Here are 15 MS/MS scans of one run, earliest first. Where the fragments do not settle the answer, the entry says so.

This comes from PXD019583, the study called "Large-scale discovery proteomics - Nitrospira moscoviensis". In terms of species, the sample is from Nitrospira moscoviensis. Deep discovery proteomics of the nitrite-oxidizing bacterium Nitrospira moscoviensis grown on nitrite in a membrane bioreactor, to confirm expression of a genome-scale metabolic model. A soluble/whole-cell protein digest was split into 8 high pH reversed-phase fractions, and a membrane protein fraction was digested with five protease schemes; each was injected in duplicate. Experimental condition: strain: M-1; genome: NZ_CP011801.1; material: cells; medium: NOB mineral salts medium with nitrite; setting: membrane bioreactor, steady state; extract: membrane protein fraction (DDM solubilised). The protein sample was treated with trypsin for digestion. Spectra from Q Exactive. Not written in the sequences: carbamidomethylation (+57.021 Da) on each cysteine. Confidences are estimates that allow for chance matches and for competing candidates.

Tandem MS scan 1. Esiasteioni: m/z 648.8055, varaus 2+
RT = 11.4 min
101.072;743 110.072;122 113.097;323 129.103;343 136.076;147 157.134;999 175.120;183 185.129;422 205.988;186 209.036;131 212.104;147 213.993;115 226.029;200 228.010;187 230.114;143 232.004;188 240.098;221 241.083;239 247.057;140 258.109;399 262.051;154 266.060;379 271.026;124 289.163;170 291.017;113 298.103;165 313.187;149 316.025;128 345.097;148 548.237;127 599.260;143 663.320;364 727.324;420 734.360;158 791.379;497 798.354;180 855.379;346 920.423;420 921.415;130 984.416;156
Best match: AIQEGAGAYM(ox)NR
Conf.: 0.99
Peak labels: 101.072 imm. Q, 136.076 imm. Y, 157.134 a2, 175.120 y1, 185.129 b2, 240.098 EGA-H2O internal, 258.109 EGA internal, 289.163 y2, 313.187 b3, 548.237 y10-NH3(2+), 599.260 y4, 663.320 y6-CH4SO, 727.324 y6, 734.360 y7-CH4SO, 791.379 y8-CH4SO, 798.354 y7, 855.379 y8, 920.423 y9-CH4SO, 984.416 y9

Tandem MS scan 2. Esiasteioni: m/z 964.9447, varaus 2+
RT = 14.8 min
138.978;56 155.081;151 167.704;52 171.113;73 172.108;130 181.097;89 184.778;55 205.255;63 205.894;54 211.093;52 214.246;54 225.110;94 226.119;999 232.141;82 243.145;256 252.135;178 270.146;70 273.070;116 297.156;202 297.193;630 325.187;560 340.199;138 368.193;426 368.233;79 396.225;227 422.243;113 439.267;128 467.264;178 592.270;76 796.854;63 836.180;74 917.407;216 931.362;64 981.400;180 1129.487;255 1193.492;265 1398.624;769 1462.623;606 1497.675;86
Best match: AAPGAVPTAPDGM(ox)NASGSEGR
Conf.: 0.90
Peak labels: 226.119 APG internal, 232.141 y2, 252.135 PTA-H2O internal, 270.146 PTA internal, 297.156 b4, 325.187 PGAV internal, 340.199 a5, 368.193 b5, 422.243 PGAVP internal, 439.267 a6, 467.264 b6, 592.270 y6, 917.407 y10-CH4SO, 981.400 y10, 1129.487 y12-CH4SO, 1193.492 y12, 1398.624 y15-CH4SO, 1462.623 y15

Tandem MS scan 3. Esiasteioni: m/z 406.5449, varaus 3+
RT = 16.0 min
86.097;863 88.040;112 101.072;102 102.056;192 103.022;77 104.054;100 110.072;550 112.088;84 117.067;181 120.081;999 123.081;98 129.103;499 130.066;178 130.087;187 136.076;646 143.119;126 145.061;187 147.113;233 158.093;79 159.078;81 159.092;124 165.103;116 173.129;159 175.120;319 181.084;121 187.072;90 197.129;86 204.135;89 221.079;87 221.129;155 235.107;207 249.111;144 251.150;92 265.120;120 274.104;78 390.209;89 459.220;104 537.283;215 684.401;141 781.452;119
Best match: SGEYPSLSHLK
Conf.: 0.99
Peak labels: 86.097 imm. L/I, 102.056 imm. E, 110.072 imm. H, 117.067 a2, 129.103 y1-H2O, 130.087 y1-NH3, 136.076 imm. Y, 145.061 b2, 147.113 y1, 159.078 GE-CO internal, 187.072 GE internal, 251.150 HL internal, 274.104 b3, 537.283 y9(2+), 684.401 y6, 781.452 y7

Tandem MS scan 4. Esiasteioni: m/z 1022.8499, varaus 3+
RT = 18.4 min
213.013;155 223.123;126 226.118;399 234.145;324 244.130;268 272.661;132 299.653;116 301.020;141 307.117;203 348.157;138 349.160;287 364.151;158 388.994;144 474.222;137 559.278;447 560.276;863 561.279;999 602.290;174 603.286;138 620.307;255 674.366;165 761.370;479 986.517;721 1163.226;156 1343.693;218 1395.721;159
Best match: FTDKQSETQTVLQM(ox)ADLKPKPATEESK
Conf.: 0.60
Peak labels: 234.145 y2, 364.151 b3, 474.222 y4-H2O, 602.290 b5-H2O, 620.307 b5, 761.370 y7, 986.517 y9

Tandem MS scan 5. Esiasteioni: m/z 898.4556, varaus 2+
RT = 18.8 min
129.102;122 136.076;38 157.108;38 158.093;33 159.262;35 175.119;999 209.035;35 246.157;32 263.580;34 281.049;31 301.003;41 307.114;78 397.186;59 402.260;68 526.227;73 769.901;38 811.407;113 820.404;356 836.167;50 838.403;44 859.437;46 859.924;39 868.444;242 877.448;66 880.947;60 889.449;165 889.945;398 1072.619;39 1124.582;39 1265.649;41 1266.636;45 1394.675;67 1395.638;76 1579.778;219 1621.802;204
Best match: (pyro)-QEREQLAANLEEARR
Conf.: 0.90
Peak labels: 157.108 y1-H2O, 158.093 y1-NH3, 175.119 y1, 397.186 b3, 402.260 y3, 526.227 b4, 769.901 y13-NH3(2+), 811.407 b14(2+), 820.404 b7-H2O, 838.403 b7, 889.449 precursor-H2O(2+), 889.945 precursor-NH3(2+), 1394.675 b12, 1621.802 b14

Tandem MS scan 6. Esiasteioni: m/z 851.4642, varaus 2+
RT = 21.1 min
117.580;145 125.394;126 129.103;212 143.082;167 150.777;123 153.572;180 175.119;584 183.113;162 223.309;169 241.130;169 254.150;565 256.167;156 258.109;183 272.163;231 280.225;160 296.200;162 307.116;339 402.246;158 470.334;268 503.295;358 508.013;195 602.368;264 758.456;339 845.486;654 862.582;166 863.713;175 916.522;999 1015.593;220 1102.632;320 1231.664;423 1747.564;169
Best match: LSAAQESVASGVVTVQR
Conf.: 0.99
Peak labels: 143.082 AA internal, 175.119 y1, 183.113 b2-H2O, 254.150 b3-H2O, 256.167 GVV internal, 258.109 QE internal, 272.163 b3, 402.246 y3, 503.295 y4, 602.368 y5, 758.456 y7, 845.486 y8, 916.522 y9, 1015.593 y10, 1102.632 y11, 1231.664 y12

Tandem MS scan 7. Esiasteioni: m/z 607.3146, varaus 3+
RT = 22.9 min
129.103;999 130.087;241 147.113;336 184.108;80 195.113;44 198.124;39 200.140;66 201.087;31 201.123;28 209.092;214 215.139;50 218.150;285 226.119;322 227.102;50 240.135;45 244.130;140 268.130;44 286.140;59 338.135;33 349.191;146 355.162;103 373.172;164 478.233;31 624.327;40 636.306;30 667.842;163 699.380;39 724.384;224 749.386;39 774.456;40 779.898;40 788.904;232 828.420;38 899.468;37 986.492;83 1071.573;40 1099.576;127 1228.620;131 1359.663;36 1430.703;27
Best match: DKELSGLRGDLSAEMAK
Conf.: 0.99
Peak labels: 129.103 y1-H2O, 130.087 y1-NH3, 147.113 y1, 200.140 y2-H2O, 201.087 AE internal, 201.123 y2-NH3, 218.150 y2, 226.119 b2-H2O, 227.102 b2-NH3, 244.130 b2, 286.140 GDL internal, 349.191 y3, 355.162 b3-H2O, 373.172 b3, 478.233 y4, 624.327 y12(2+), 636.306 y6, 667.842 y13(2+), 724.384 y14(2+), 749.386 y7, 779.898 y15-H2O(2+), 788.904 y15(2+)

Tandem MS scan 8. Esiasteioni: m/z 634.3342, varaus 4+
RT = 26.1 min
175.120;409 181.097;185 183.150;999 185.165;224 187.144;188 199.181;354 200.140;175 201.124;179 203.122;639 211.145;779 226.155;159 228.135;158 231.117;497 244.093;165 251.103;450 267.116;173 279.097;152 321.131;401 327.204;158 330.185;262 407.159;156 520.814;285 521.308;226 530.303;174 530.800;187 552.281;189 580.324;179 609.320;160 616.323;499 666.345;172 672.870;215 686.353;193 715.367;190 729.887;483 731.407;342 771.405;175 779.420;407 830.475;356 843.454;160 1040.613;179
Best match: VMVINEYQVNLGDESGRDLVRK
Conf.: 0.90
Peak labels: 203.122 a2, 231.117 b2, 327.204 VIN internal, 330.185 b3, 407.159 NEY internal, 530.303 y9(2+), 530.800 y9(2+) 13C, 616.323 y11(2+), 672.870 y12(2+), 686.353 b6, 729.887 y13(2+), 779.420 y14(2+), 843.454 y15(2+)

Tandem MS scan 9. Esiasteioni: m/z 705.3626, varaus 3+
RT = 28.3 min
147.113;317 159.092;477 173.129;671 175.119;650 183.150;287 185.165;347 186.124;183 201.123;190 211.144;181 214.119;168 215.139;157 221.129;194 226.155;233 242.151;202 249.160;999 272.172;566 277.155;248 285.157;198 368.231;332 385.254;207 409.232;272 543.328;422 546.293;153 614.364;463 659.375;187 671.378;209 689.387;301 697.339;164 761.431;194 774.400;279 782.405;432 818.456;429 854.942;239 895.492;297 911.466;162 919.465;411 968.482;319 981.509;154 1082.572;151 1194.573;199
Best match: YLENQLRDTYGFAGTPLR
Conf.: 0.99
Peak labels: 175.119 y1, 183.150 PL-CO internal, 211.144 PL internal, 242.151 QL internal, 249.160 a2, 277.155 b2, 368.231 y3-NH3, 385.254 y3, 543.328 y5, 614.364 y6, 761.431 y7, 818.456 y8, 854.942 y15(2+), 919.465 y16(2+), 981.509 y9, 1082.572 y10

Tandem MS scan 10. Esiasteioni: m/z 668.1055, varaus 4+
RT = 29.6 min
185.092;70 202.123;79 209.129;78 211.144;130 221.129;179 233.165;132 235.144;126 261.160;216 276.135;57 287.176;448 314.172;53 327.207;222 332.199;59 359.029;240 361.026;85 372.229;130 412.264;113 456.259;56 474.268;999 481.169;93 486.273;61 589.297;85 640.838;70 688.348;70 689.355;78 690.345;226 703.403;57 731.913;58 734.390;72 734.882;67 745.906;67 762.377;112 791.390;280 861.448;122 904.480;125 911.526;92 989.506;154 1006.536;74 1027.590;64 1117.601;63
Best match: TFVREEVQKYPLFQLTTDPTTR
Conf.: 0.99
Peak labels: 211.144 PL internal, 221.129 a2, 233.165 LF-CO internal, 261.160 LF internal, 276.135 FQ internal, 456.259 y4-H2O, 474.268 y4, 486.273 PLFQ internal, 589.297 y5, 640.838 b10(2+), 689.355 b11(2+), 690.345 y6, 745.906 b12(2+), 762.377 b6, 791.390 y7, 861.448 b7, 904.480 y8, 989.506 b8, 1117.601 b9

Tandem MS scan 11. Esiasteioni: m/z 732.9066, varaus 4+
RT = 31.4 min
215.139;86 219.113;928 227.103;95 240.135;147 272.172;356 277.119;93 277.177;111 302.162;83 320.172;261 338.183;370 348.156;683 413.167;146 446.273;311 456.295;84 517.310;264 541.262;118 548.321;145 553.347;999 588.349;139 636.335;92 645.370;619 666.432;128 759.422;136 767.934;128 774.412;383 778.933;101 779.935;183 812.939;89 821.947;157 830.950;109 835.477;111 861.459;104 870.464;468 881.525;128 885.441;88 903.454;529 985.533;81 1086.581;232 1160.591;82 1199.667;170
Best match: ISHPLPFHLKEGTVLVGTVEEGAAGTLR
Conf.: 0.90
Peak labels: 320.172 b3-H2O, 338.183 b3, 446.273 y4, 517.310 y5, 548.321 b5, 588.349 y6, 645.370 b6, 774.412 y8, 778.933 b14(2+), 835.477 b15(2+), 885.441 y9-H2O, 903.454 y9, 1160.591 y12

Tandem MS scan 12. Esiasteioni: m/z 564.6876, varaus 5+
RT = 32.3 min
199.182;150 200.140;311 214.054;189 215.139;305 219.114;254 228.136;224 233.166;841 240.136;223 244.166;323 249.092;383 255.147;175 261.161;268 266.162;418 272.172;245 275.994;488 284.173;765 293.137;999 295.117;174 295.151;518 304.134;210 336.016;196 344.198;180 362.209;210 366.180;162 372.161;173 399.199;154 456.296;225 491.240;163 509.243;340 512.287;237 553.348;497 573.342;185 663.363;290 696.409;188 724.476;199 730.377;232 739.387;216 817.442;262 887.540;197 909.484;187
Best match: FITM(ox)FGNIVM(ox)GVPRDHFEAILDHK
Conf.: 0.90
Peak labels: 233.166 a2, 261.161 b2, 266.162 y2-H2O, 284.173 y2, 304.134 VM(ox)G internal, 344.198 b3-H2O, 362.209 b3, 366.180 LDH internal, 399.199 y3, 491.240 b4-H2O, 509.243 b4, 512.287 y4, 696.409 y6, 730.377 y12-H2O(2+), 739.387 y12(2+), 817.442 y14(2+)

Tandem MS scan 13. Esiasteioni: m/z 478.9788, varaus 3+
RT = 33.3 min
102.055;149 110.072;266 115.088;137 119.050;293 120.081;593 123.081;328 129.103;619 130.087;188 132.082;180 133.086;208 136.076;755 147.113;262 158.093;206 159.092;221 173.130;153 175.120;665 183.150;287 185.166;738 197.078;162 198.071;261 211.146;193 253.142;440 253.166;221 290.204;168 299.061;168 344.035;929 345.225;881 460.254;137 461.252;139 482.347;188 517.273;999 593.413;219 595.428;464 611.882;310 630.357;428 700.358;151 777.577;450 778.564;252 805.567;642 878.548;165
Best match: LVLRLPLIGDVAR
Conf.: 0.99
Peak labels: 158.093 y1-NH3, 175.120 y1, 185.166 a2, 345.225 y3, 460.254 y4, 482.347 b4, 517.273 y5, 595.428 b5, 611.882 y11(2+), 630.357 y6, 777.577 a7, 805.567 b7

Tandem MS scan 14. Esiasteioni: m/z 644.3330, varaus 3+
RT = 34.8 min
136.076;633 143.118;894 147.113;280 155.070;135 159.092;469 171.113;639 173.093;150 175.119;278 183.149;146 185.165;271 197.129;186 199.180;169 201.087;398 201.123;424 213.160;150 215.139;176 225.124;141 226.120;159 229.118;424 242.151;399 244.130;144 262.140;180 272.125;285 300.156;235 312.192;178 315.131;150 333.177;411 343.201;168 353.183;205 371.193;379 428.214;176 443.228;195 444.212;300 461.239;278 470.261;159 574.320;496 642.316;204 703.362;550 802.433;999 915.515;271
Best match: AVAEVGDVSGMIVELQADK
Conf.: 0.99
Peak labels: 143.118 a2, 147.113 y1, 171.113 b2, 173.093 AE-CO internal, 185.165 IV-CO internal, 201.087 AE internal, 201.123 EV-CO internal, 213.160 IV internal, 229.118 EV internal, 242.151 b3, 244.130 y2-H2O, 262.140 y2, 272.125 VGD internal, 300.156 VAE internal, 315.131 QAD internal, 333.177 y3, 343.201 a4, 353.183 b4-H2O, 371.193 b4, 428.214 LQAD internal, 443.228 y4-H2O, 444.212 y4-NH3, 461.239 y4, 470.261 b5, 574.320 y5, 642.316 b7, 703.362 y6, 802.433 y7, 915.515 y8

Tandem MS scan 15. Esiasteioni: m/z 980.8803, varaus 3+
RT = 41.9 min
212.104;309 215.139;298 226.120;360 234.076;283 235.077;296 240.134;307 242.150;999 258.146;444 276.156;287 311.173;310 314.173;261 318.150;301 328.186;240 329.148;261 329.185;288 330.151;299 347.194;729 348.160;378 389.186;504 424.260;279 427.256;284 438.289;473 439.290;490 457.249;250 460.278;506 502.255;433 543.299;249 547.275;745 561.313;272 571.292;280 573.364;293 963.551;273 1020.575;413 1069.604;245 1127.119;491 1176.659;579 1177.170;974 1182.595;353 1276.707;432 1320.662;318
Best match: AGIM(ox)SIVDVLQAEAAVASRVEQILLAEK
Conf.: 0.90
Peak labels: 235.077 M(ox)S internal, 242.150 b3, 258.146 y2-H2O, 276.156 y2, 314.173 VDV internal, 318.150 GIM(ox) internal, 328.186 IVD internal, 329.148 QAE internal, 329.185 y3-H2O, 330.151 IM(ox)S-H2O internal, 347.194 y3, 348.160 IM(ox)S internal, 389.186 b4, 427.256 IVDV internal, 460.278 y4, 571.292 b6-H2O, 573.364 y5, 963.551 y18(2+), 1069.604 y20(2+), 1127.119 y21(2+), 1176.659 y22(2+), 1177.170 y22(2+) 13C, 1276.707 y24(2+)